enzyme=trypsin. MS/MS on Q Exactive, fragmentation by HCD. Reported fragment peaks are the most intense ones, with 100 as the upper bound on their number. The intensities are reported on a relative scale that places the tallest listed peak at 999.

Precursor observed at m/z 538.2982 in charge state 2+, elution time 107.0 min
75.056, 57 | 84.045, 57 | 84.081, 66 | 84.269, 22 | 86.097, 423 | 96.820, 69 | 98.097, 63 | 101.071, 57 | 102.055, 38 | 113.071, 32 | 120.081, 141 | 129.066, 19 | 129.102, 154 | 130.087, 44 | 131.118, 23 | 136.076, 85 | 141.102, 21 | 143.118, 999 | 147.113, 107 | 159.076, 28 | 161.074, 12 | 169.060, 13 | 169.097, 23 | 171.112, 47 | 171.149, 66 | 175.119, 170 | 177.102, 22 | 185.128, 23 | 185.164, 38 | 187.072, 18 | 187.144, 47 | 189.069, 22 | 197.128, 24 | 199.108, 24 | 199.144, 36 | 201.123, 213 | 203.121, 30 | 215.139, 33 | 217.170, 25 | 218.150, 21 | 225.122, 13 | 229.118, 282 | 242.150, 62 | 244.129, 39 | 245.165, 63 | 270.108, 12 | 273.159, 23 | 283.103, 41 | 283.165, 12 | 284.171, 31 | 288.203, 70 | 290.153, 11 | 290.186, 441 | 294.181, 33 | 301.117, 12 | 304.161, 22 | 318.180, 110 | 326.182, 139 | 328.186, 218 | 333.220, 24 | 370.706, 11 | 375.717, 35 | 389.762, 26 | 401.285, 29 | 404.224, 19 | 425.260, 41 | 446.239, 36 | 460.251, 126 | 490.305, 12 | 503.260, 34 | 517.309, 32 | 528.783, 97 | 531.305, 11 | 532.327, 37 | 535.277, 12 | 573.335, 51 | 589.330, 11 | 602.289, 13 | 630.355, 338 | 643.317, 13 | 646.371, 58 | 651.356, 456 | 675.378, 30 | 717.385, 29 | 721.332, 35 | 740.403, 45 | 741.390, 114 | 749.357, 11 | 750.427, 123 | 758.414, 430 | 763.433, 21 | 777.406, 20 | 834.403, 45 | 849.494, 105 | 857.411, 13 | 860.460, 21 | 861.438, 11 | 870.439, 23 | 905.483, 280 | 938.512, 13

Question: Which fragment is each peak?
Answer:
- immonium E-H2O, 84.045
- immonium L/I, 86.097
- immonium Q, 101.071
- immonium E, 102.055
- immonium F, 120.081
- a1, 143.118
- b1, 171.112
- y1, 175.119
- int(VE-CO), 201.123
- int(VE), 229.118
- a2, 290.186
- y2, 304.161
- b2, 318.180
- y7-H2O++, 370.706
- b3, 446.239
- y4, 460.251
- b4, 503.260
- y5, 573.335
- y6, 630.355
- y7-H2O, 740.403
- y7-NH3, 741.390
- y7, 758.414
- y8, 905.483

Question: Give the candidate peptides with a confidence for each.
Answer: [Carbamidomethyl]-IFQGIGVER (prob. 85%)

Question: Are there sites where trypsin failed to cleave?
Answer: Missed sites: 0.

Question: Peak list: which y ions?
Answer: y1, y2, y4, y5, y6, y7 and y8.

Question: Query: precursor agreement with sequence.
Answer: Since the calculated m/z is 538.2984, the error works out to -0.3 ppm.

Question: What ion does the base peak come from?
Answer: The annotation at m/z 143.118 is a1, which stands for the first residue (I), charge 1+, minus CO.